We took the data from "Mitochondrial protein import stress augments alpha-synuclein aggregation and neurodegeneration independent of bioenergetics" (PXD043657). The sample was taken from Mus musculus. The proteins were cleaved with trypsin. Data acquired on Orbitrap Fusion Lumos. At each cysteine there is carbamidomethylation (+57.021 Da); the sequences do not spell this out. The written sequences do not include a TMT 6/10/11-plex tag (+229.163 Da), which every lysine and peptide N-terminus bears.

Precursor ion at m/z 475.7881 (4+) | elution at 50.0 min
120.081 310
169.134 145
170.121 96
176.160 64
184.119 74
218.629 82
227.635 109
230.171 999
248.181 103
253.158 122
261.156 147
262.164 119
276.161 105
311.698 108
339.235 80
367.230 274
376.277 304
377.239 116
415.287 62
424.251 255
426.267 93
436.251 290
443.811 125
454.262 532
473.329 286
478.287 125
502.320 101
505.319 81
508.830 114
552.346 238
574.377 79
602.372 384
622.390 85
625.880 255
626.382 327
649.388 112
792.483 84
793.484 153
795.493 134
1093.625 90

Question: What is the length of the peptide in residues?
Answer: Number of residues: 11.

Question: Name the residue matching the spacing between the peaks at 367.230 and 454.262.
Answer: They sit 87.032 apart, and that matches serine (S) (residue mass 87.032).

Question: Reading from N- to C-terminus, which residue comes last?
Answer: That is lysine (K).

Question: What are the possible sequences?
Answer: HSPVFSGKPEK, very strong, 99%

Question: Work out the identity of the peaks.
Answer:
ion	m/z
imm F	120.081
b1(2+)	184.119
b2-H2O(2+)	218.629
b2(2+)	227.635
intact tag	230.171
b3(2+)	276.161
a1	339.235
b1	367.230
y1	376.277
internal-GK	415.287
a2	426.267
b2-H2O	436.251
b2	454.262
internal-SGK	502.320
y2	505.319
y5(2+)	508.830
y6(2+)	552.346
y3	602.372
y7(2+)	625.880
y7(2+) M+1	626.382
internal-FSGK	649.388

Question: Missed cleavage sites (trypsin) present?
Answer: Count: 0.

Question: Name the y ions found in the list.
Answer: y1, y2, y3, y5, y6 and y7.

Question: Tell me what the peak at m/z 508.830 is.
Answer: m/z 508.830 is labelled y5(2+), which refers to the last 5 residues (GKPEK), charge 2+.

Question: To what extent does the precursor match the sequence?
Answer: A theoretical m/z of 475.7869 puts the error at +2.4 ppm.